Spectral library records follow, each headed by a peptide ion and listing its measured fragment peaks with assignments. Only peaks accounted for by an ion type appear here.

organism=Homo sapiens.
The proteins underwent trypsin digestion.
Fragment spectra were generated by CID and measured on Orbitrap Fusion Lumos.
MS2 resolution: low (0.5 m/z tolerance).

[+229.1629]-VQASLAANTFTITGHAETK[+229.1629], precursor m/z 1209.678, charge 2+
376.18 7 y1
457.20 21 b2
477.19 24 y2
478.22 7 y2 iso1
500.18 9 a3
528.19 21 b3
597.26 9 b4-H2O
606.23 20 y3
607.30 6 y3 iso1
615.25 38 b4
616.24 12 b4 iso1
677.30 39 y4
678.24 9 y4 iso1
700.35 13 a5
710.29 17 b5-H2O
728.34 44 b5
729.29 11 b5 iso1
799.36 60 b6
800.34 26 b6 iso1
814.34 28 y5
815.36 7 y5 iso1
870.36 49 b7
871.40 73 y6
872.36 19 y6 iso1
954.31 6 y7-H2O
971.61 16 b17^2
972.39 100 y7
973.39 37 y7 iso1
984.43 30 b8
985.41 18 b8 iso1
1021.86 5 b18^2
1045.69 9 y18^2
1067.46 10 b9-H2O or y8-H2O
1085.43 58 y8 or b9
1186.49 46 y9
1200.82 43 precursor-H2O^2
1214.47 11 b10-H2O
1215.45 9 b10-H2O iso1
1232.50 16 b10
1233.49 9 b10 iso1
1315.53 18 b11-H2O or y10-H2O
1333.57 58 y10
1334.58 36 y10 iso1
1428.64 35 b12-H2O
1429.63 33 b12-H2O iso1
1434.59 31 y11
1435.58 24 y11 iso1
1446.70 19 b12
1447.61 15 b12 iso1
1530.69 9 b13-NH3 or y12-H2O
1547.69 22 b13
1548.64 69 y12
1549.67 41 y12 iso1
1587.59 7 b14-NH3
1601.70 7 y13-H2O
1604.64 9 b14
1605.82 9 b14 iso1
1619.69 53 y13
1620.69 48 y13 iso1
1690.75 39 y14
1691.76 42 y14 iso1
1713.72 6 a15
1741.75 21 b15
1742.82 22 b15 iso1
1803.85 12 y15
1804.79 11 y15 iso1
1812.83 7 b16
1941.80 14 b17
1961.81 10 y17
1962.71 11 y17 iso1
How sure: high, 99%

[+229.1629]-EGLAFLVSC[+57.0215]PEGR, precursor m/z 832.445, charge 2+
331.18 14 a1
359.15 28 b1
398.15 11 b2-H2O
416.13 40 b2
458.16 25 y4
501.28 46 a3
529.24 68 b3
572.22 9 a4
600.24 69 b4
618.17 22 y5
705.23 67 y6
706.39 11 y6 iso1
719.28 19 a5
747.31 100 b5
748.26 20 b5 iso1
804.28 72 y7
805.47 31 y7 iso1
823.54 83 precursor-H2O^2
860.39 91 b6
861.39 22 b6 iso1
917.29 64 y8
918.22 17 y8 iso1
959.42 93 b7
960.41 20 b7 iso1
1028.50 13 b8-H2O
1046.46 36 b8
1064.34 75 y9
1065.34 22 y9 iso1
1135.38 86 y10
1136.34 26 y10 iso1
1206.48 26 b9
1248.44 16 y11
1305.45 68 y12
1306.48 31 y12 iso1
1432.54 51 b11
1433.50 14 b11 iso1
1489.68 10 b12
How sure: high, 99%